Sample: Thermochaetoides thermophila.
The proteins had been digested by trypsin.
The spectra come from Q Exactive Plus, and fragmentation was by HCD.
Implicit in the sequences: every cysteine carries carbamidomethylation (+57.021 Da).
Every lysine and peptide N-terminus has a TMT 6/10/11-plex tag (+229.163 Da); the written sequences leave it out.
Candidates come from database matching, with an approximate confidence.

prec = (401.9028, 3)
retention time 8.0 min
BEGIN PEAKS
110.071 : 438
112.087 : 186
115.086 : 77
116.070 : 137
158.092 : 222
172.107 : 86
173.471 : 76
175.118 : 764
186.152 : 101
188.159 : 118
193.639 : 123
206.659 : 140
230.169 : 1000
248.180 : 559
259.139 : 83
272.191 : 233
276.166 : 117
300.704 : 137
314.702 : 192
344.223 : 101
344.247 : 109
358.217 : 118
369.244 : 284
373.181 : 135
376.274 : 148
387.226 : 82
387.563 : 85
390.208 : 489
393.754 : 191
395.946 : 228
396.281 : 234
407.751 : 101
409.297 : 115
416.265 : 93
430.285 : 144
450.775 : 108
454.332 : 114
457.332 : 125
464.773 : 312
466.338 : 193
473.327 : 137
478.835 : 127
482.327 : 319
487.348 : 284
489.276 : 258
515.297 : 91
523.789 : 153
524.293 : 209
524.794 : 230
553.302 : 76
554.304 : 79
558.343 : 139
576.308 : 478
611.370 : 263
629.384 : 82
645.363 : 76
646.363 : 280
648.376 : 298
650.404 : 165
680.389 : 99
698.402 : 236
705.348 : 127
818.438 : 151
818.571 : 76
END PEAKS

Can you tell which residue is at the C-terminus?
Arginine, R.

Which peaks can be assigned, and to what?
ion	m/z
imm(R-NH3)	112.087
y1-NH3	158.092
y1	175.118
b1²⁺	193.639
cleaved tag	230.169
y2-NH3	259.139
y2	276.166
b3²⁺	314.702
b4²⁺	358.217
y3-NH3	373.181
y3	390.208
b5²⁺	407.751
b6²⁺	464.773
b2-NH3	482.327
y4	489.276
b7²⁺	515.297
y5	576.308
b3-NH3	611.370
b4-NH3	698.402
y6	705.348
y7	818.438

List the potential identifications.
* RLESVNTR | confident, 99%

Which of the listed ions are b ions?
b1, b3, b4, b5, b6 and b7.

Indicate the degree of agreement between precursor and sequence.
That is an error of -5.7 ppm, since the calculated m/z is 401.9051.